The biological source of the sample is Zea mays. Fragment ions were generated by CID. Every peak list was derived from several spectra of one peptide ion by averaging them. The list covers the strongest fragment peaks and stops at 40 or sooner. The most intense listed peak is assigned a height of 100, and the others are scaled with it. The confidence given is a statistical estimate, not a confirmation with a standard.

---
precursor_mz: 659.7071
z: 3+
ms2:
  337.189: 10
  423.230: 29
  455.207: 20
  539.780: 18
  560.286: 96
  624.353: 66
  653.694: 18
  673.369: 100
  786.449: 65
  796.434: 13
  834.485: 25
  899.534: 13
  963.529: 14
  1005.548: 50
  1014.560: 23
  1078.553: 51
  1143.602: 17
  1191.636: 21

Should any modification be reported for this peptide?
Modifications to report: none.

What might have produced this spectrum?
AIRPWPLEDLLLHTFR (99%)

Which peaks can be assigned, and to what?
y3 +TFR (423.230), y4 +H (560.286), y5 +L (673.369), y5 2+ (337.189), y6 +L (786.449), y7 +L (899.534), y8 +D (1014.560), y9 +E (1143.602), b5 (624.353), b7 +PL (834.485), b8 +E (963.529), b9 +D (1078.553), b9 2+ (539.780), b10 +L (1191.636), p-H2O 3+ (653.694), internal PLED (455.207)

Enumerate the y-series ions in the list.
y3, y4, y5, y6, y7, y8 and y9.